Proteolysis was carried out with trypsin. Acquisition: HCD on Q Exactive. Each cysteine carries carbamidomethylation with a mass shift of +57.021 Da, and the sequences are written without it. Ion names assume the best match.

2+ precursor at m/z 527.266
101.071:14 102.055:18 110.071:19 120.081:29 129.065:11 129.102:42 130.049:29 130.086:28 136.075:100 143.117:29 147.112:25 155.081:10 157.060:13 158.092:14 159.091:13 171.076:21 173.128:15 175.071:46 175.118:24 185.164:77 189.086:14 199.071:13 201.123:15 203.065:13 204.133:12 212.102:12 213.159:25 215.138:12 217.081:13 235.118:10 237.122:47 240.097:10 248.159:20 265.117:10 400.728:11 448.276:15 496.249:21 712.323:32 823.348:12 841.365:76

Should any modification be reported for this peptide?
Modifications to report: none.

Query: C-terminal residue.
R, that is, arginine.

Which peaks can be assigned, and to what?
185.164 a2 | 841.365 y7 | 712.323 y6 | 120.081 imm(F) | 213.159 b2 | 175.118 y1 | 496.249 y4 | 102.055 imm(E) | 158.092 y1-NH3 | 823.348 y7-H2O

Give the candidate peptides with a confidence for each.
1. LVESEFSSR | 98%